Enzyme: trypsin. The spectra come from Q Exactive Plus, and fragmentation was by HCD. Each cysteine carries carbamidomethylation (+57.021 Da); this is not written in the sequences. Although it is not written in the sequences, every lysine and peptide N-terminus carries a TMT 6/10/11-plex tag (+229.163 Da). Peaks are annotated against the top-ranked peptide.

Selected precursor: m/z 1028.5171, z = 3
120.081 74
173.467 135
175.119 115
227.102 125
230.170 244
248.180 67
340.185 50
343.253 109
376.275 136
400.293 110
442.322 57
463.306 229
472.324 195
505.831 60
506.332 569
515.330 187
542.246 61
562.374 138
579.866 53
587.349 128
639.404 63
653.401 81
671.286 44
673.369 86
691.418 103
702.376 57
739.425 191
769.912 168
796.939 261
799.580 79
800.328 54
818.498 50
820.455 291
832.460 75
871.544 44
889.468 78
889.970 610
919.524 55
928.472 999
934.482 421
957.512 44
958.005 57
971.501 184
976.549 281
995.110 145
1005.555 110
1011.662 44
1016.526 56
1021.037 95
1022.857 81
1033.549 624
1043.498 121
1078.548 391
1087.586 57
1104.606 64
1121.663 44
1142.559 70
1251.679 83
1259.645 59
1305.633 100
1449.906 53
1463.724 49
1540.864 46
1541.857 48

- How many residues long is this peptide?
  It contains 23 residues.

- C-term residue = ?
  R, that is, arginine.

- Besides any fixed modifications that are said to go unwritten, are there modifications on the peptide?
  No modifications to list.

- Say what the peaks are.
  y1 +R	175.119
y4 +ALI	472.324
y5 +D	587.349
y6 +D	702.376
y8 +PE	928.472
y9 +D	1043.498
y10 +V	1142.559
y11 +Y	1305.633
b1 +L	343.253
b2 +V	442.322
b3 +K	799.580
b3++	400.293
b5 +PD	1011.662
b5++	506.332
b6++ +F	579.866
b7++ +F	653.401
b9++ +GD	739.425
b10++ +D	796.939
b11++ +A	832.460
b12++ +D	889.970
b13++ +Y	971.501
b14++ +V	1021.037
b15++ +D	1078.548
precursor-NH3+++	1022.857
int(PE)	227.102
F immonium	120.081
whole tag	230.170

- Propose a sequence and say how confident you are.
  LVKPDFFGDDADYVDPEDDALIR
Conf.: good, 90%
Other candidates: -

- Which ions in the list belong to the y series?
  y1, y4, y5, y6, y8, y9, y10 and y11.